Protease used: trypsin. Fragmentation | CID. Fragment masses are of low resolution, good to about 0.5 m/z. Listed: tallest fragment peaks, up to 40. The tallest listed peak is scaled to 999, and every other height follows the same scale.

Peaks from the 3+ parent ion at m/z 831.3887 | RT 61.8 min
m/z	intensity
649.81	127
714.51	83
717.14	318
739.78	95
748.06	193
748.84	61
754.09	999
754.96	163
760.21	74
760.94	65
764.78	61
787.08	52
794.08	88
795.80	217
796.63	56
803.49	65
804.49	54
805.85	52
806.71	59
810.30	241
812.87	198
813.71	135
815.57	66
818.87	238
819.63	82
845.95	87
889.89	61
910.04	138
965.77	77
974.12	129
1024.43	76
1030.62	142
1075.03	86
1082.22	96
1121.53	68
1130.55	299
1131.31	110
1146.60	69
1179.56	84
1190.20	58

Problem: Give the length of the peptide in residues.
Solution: Peptide length = 21 residues.

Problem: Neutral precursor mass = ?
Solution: Neutral mass = 3 × (m/z − 1.00728) = 2491.144 Da.

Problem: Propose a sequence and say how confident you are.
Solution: LSECLQEVYEPEWPGRDEANK
Reliability: 0.90
Not ruled out: none close

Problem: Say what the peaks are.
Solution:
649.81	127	y11^2 or y16^3
714.51	83	y12^2
717.14	318	n/a
739.78	95	n/a
748.06	193	n/a
748.84	61	n/a
754.09	999	n/a
754.96	163	n/a
760.21	74	n/a
760.94	65	n/a
764.78	61	n/a
787.08	52	n/a
794.08	88	n/a
795.80	217	y13^2
796.63	56	n/a
803.49	65	b7
804.49	54	n/a
805.85	52	n/a
806.71	59	n/a
810.30	241	n/a
812.87	198	n/a
813.71	135	n/a
815.57	66	n/a
818.87	238	n/a
819.63	82	n/a
845.95	87	n/a
889.89	61	n/a
910.04	138	y15^2
965.77	77	n/a
974.12	129	y16^2
1024.43	76	n/a
1030.62	142	y17^2
1075.03	86	n/a
1082.22	96	y18^2
1121.53	68	n/a
1130.55	299	n/a
1131.31	110	n/a
1146.60	69	y19^2
1179.56	84	n/a
1190.20	58	y20^2

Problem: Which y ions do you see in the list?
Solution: y12, y13, y15, y16, y17, y18, y19 and y20.

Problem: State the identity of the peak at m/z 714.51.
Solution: The ion at m/z 714.51 is y12^2, corresponding to the last 12 residues (EPEWPGRDEANK), charge 2+.